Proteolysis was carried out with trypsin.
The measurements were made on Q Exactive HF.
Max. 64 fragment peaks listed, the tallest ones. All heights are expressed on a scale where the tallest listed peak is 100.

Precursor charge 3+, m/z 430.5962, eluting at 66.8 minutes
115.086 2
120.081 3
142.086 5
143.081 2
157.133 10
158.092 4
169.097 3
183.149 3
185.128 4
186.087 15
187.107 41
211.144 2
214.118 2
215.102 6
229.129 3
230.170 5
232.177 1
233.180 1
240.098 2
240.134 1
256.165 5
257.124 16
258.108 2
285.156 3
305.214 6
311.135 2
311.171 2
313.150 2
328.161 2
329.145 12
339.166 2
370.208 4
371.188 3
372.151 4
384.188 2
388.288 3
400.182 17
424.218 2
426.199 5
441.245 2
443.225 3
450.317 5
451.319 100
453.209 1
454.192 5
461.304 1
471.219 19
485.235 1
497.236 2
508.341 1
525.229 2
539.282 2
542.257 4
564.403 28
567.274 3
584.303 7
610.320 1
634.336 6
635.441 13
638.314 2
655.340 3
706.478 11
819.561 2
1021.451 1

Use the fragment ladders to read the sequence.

The precursor, m/z 430.5962 with charge state 3+, has neutral mass 1288.767 Da.

We read the y series from the C-terminus, starting from water plus a proton (19.018):
y1 451.319: +432.301 = K(+304.21)
y2 564.403: +113.084 = L/I
y3 635.441: +71.038 = A
y4 706.478: +71.037 = A
y5 819.561: +113.083 = L/I
Final y -> MH+: 470.21 = a gap that this step does not resolve

b series (read from the N-terminus; start 1.007, a proton):
b2 215.102: +214.095 = a gap (could be D + V, in either order)
b3 329.145: +114.043 = N
b4 400.182: +71.037 = A
b5 471.219: +71.037 = A
b6 584.303: +113.084 = L/I
b7 655.340: +71.037 = A
Interval from the last b ion to the full peptide (MH+ less H2O): 616.42 = a gap that this step does not resolve

Putting the steps together: [gap 214.095]NAALAALK(tmtpro). This is not a full sequence. Mass does not tell L from I, so L stands for either.

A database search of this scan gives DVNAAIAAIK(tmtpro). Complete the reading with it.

Gap 214.095 -> DV (214.095)
Its calculated mass is 1288.768 Da, and the precursor gives 1288.767.

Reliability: very strong, 99%
Ions assigned: 115.086 is internal-AA-CO, 143.081 is internal-AA, 157.133 is internal-AI-CO, 158.092 is internal-NA-CO, 185.128 is internal-AI, 186.087 is internal-NA, 187.107 is a2, 214.118 is internal-VN, 215.102 is b2, 256.165 is internal-AAI, 257.124 is internal-NAA, 285.156 is internal-VNA, 305.214 is cleaved tag, 311.135 is b3-H2O, 329.145 is b3, 370.208 is internal-NAAI, 400.182 is b4, 443.225 is a5, 451.319 is y1, 453.209 is b5-H2O, 454.192 is b5-NH3, 471.219 is b5, 564.403 is y2, 567.274 is b6-NH3, 584.303 is b6, 635.441 is y3, 638.314 is b7-NH3, 655.340 is b7, 706.478 is y4, 819.561 is y5